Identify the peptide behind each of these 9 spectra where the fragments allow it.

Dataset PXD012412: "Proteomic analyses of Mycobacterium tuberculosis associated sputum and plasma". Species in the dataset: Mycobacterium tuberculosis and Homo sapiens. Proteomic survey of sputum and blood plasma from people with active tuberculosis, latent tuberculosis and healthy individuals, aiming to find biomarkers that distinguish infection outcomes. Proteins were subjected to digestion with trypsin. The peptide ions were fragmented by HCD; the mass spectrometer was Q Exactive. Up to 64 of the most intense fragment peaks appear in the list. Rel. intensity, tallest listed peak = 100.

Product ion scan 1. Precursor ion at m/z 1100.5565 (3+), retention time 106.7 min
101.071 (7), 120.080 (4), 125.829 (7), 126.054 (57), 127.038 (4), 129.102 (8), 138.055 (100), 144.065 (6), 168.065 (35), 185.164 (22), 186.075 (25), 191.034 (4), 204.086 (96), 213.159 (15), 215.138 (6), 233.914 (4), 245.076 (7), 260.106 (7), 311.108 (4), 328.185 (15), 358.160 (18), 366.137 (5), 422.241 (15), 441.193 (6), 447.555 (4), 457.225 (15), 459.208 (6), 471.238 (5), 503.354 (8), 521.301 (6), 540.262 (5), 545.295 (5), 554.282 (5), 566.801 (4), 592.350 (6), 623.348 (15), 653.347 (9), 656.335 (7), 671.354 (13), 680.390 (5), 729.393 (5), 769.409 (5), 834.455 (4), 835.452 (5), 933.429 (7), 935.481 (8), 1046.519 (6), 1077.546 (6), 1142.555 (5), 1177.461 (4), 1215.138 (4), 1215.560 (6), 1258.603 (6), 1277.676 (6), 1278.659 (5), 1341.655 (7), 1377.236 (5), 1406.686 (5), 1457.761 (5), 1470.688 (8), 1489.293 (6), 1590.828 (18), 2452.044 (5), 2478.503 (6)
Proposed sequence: VLDELTLSKTDLEMQIESLNEELAYM(ox)KK
Probability: 90%
Elemental formula: C143H239N33O51S2 | Cleavages seen: 11 of 27 | Species: Homo sapiens | Precursor neutral mass: 3298.648 Da
Ion assignments: 101.071 (imm Q), 129.102 (y1-18), 185.164 (a2), 213.159 (b2), 328.185 (b3), 422.241 (y3), 457.225 (b4), 521.301 (y4-64), 653.347 (b6-18), 656.335 (y5), 671.354 (b6), 729.393 (b13(2+)), 769.409 (y6), 1077.546 (y9-64), 1258.603 (y21(2+)), 1341.655 (y11), 1457.761 (b13), 1470.688 (y12)

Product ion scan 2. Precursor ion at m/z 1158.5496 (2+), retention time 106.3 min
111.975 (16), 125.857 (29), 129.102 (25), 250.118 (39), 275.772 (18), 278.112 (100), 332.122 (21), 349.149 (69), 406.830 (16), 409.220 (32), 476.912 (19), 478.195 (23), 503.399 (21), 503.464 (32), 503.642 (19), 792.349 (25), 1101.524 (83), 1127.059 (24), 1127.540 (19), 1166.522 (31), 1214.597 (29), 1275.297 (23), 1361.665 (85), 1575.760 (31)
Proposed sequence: NYAEAKDVFLGM(ox)FLYEYAR
Probability: 90%
Elemental formula: C108H154N24O31S | Cleavages seen: 6 of 18 | Species: Homo sapiens | Precursor neutral mass: 2315.085 Da
Ion assignments: 250.118 (a2), 278.112 (b2), 332.122 (b3-17), 349.149 (b3), 409.220 (y3), 478.195 (b4), 792.349 (b7), 1101.524 (y18(2+))

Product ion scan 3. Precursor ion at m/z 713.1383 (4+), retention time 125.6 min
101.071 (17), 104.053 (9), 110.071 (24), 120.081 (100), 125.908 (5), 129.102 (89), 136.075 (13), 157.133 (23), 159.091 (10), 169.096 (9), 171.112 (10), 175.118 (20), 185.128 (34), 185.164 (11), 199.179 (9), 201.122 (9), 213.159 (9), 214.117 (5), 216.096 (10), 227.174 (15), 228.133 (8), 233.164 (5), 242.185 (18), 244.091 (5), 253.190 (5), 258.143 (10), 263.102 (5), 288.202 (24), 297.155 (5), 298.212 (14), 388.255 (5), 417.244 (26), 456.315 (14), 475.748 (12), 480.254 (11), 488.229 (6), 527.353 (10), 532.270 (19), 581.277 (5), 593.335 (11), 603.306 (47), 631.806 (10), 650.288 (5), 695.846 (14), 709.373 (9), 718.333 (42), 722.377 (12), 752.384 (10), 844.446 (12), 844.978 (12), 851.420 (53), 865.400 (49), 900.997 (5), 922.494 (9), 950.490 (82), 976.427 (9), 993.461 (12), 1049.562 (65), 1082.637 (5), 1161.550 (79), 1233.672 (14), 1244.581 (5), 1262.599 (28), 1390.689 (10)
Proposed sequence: ALTGHLEEVVLALLKTPAQFDADELR
Probability: 99%
Elemental formula: C128H209N33O40 | Cleavages seen: 21 of 25 | Species: Homo sapiens | Precursor neutral mass: 2848.524 Da
Ion assignments: 101.071 (imm Q), 110.071 (imm H), 120.081 (imm F), 157.133 (a2), 169.096 (int(PA)), 175.118 (y1), 185.128 (b2), 185.164 (int(VL-28)), 199.179 (int(LL-28)), 213.159 (int(VL)), 227.174 (int(LL)), 242.185 (int(LK)), 263.102 (int(FD)), 288.202 (y2), 297.155 (int(PAQ)), 298.212 (int(LAL)), 417.244 (y3), 456.315 (int(LLKT)), 475.748 (b9(2+)), 480.254 (b5), 488.229 (y8-18(2+)), 532.270 (y4), 581.277 (y10(2+)), 593.335 (b6), 603.306 (y5), 631.806 (y11(2+)), 695.846 (y12(2+)), 718.333 (y6), 722.377 (b7), 752.384 (y13(2+)), 844.446 (y15(2+)), 851.420 (b8), 865.400 (y7), 900.997 (y16(2+)), 922.494 (a9), 950.490 (b9), 976.427 (y8-17), 993.461 (y8), 1049.562 (b10), 1161.550 (y10), 1233.672 (b12), 1244.581 (y11-18), 1262.599 (y11), 1390.689 (y12)

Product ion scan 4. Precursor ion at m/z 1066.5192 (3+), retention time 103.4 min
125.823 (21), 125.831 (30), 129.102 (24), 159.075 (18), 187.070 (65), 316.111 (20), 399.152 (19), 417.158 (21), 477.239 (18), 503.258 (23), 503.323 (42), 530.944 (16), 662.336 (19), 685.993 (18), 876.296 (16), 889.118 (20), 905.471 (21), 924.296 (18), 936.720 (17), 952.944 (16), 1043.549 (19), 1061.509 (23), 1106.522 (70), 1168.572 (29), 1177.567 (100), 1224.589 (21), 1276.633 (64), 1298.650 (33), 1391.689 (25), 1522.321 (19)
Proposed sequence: DAETWFLSKTEELNKEVASNSELVQSSR
Probability: 90%
Elemental formula: C137H217N37O51 | Cleavages seen: 8 of 27 | Species: Homo sapiens | Precursor neutral mass: 3196.536 Da
Ion assignments: 159.075 (a2), 187.070 (b2), 316.111 (b3), 399.152 (b4-18), 417.158 (b4), 477.239 (y4), 905.471 (y8), 952.944 (b16-17(2+)), 1106.522 (y10), 1177.567 (y11), 1276.633 (y12)

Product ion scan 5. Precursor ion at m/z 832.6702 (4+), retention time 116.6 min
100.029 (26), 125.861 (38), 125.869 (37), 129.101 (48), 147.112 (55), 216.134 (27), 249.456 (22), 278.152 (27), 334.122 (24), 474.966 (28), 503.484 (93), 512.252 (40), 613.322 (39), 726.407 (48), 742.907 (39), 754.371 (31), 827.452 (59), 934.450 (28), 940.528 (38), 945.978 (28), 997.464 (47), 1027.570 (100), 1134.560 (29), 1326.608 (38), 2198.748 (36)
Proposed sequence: RVLDELTLSKTDLEM(ox)QIESLNEELAYMK
Probability: 90%
Elemental formula: C143H239N35O51S2 | Cleavages seen: 12 of 27 | Species: Homo sapiens | Precursor neutral mass: 3326.652 Da
Ion assignments: 129.101 (y1-18), 147.112 (y1), 278.152 (y2), 512.252 (y4), 613.322 (b5), 726.407 (b6), 742.907 (b13(2+)), 754.371 (y6), 827.452 (b7), 940.528 (b8), 997.464 (y8), 1027.570 (b9), 1326.608 (y11)

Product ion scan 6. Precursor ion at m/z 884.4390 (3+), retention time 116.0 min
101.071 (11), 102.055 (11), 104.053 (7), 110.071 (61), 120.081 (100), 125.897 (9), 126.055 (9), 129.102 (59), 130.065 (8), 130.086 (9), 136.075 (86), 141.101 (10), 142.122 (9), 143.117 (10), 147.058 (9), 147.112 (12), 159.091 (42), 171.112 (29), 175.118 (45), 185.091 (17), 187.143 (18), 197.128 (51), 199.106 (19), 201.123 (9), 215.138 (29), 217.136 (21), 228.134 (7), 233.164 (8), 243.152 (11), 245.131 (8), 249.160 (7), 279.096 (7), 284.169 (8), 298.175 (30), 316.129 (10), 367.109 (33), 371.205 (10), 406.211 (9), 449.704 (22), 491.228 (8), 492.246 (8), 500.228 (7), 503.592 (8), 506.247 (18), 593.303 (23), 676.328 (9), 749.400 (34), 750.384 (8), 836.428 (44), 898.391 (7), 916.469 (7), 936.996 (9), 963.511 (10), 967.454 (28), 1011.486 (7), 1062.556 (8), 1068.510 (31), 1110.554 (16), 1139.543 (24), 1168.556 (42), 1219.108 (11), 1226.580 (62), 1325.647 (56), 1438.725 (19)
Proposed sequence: LTTPTYGDLNHLVSATMSGVTTCLR
Probability: 99%
Elemental formula: C113H187N31O38S2 | Cleavages seen: 12 of 24 | Precursor neutral mass: 2650.295 Da
Ion assignments: 104.053 (imm M), 110.071 (imm H), 136.075 (imm Y), 171.112 (int(TP-28)), 175.118 (y1), 187.143 (a2), 197.128 (b2-18), 199.106 (int(TP)), 201.123 (int(VT)), 215.138 (b2), 228.134 (int(LN)), 298.175 (b3-18), 593.303 (y5), 749.400 (y7), 836.428 (y8), 967.454 (y9), 1068.510 (y10), 1139.543 (y11), 1168.556 (y22(2+)), 1219.108 (y23(2+)), 1226.580 (y12), 1325.647 (y13), 1438.725 (y14)

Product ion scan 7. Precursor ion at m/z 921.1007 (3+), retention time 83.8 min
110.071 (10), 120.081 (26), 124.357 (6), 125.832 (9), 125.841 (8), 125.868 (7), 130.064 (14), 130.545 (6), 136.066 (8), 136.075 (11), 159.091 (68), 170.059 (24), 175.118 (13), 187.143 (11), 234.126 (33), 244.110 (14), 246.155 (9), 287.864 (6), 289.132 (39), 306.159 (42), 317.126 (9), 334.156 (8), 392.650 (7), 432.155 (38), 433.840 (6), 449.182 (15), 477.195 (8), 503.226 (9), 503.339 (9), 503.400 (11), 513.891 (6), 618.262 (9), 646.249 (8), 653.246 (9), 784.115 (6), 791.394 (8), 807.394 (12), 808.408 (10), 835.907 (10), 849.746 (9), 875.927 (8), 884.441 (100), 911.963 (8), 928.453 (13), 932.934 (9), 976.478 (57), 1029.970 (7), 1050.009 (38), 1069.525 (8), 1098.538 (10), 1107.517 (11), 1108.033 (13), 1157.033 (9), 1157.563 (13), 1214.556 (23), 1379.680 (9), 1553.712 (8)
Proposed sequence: WFDVDFPSPGPHGGDKETYNNIIR
Probability: 90%
Elemental formula: C126H177N33O38 | Cleavages seen: 10 of 23 | Species: Homo sapiens | Precursor neutral mass: 2760.280 Da
Ion assignments: 110.071 (imm H), 120.081 (imm F), 136.075 (imm Y), 159.091 (imm W), 175.118 (y1), 306.159 (a2), 334.156 (b2), 449.182 (b3), 477.195 (int(FDVD)), 807.394 (y14(2+)), 835.907 (y15(2+)), 875.927 (y16-17(2+)), 884.441 (y16(2+)), 976.478 (y18(2+)), 1050.009 (y19(2+)), 1098.538 (y20-18(2+)), 1107.517 (y20(2+)), 1214.556 (y22(2+)), 1379.680 (y12)

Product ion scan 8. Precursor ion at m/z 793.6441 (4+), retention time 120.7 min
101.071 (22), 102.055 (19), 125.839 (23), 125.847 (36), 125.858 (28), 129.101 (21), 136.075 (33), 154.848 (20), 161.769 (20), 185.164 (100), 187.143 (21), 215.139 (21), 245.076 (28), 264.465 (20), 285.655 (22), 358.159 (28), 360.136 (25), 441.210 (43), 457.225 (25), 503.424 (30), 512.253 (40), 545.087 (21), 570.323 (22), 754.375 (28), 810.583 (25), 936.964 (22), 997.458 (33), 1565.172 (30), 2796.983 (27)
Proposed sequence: VLDELTLSKTDLEM(ox)QIESLNEELAYMK
Probability: 60%
Lower-ranked matches: another sequence or form 40%
Precursor neutral mass: 3170.547 Da
Ion assignments: 101.071 (imm Q), 102.055 (imm E), 129.101 (y1-18), 136.075 (imm Y), 185.164 (a2), 358.159 (int(LDE)), 441.210 (y3), 457.225 (b4), 512.253 (y4), 570.323 (b5), 754.375 (y6), 997.458 (y8)

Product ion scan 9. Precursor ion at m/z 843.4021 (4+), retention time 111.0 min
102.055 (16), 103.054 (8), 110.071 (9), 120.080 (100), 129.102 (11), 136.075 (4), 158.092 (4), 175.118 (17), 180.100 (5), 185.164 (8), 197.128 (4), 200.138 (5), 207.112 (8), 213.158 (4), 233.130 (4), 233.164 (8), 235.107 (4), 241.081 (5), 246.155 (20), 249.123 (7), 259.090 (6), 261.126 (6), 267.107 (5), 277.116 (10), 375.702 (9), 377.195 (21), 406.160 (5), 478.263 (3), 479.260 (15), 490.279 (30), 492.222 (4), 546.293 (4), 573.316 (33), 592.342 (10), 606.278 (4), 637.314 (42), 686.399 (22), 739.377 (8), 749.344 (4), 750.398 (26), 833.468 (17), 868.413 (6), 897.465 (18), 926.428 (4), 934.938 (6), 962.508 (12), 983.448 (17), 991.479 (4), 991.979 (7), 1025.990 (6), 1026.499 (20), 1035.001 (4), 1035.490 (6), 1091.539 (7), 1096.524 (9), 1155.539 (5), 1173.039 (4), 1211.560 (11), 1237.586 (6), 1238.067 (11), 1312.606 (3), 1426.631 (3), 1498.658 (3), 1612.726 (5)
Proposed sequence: VIEHIM(ox)EDLDTNADKQLSFEEFIM(ox)LMAR
Probability: 99%
Elemental formula: C146H232N36O49S3 | Cleavages seen: 24 of 27 | Species: Homo sapiens | Precursor neutral mass: 3369.579 Da
Ion assignments: 102.055 (imm E), 110.071 (imm H), 120.080 (imm F), 158.092 (y1-17), 175.118 (y1), 185.164 (a2), 207.112 (int(SF-28)), 213.158 (b2), 233.130 (int(IM(ox)-28)), 235.107 (int(SF)), 241.081 (int(EE-18)), 246.155 (y2), 249.123 (int(FE-28)), 259.090 (int(EE)), 261.126 (int(IM(ox))), 267.107 (int(EH)), 277.116 (int(FE)), 375.702 (y6(2+)), 377.195 (y3), 406.160 (int(FEE)), 479.260 (b4), 490.279 (y4), 492.222 (b8(2+)), 573.316 (y5-64), 592.342 (b5), 606.278 (b10(2+)), 637.314 (y5), 686.399 (y6-64), 739.377 (b6), 749.344 (b13(2+)), 750.398 (y6), 833.468 (y7-64), 868.413 (b7), 897.465 (y7), 926.428 (b16-17(2+)), 934.938 (b16(2+)), 962.508 (y8-64), 983.448 (b8), 991.479 (b17(2+)), 991.979 (b17(2+)+i), 1025.990 (b18-18(2+)), 1026.499 (y8), 1035.001 (b18(2+)), 1096.524 (b9), 1155.539 (y9), 1173.039 (b20(2+)), 1211.560 (b10), 1237.586 (b21(2+)), 1312.606 (b11), 1426.631 (b12), 1612.726 (b14)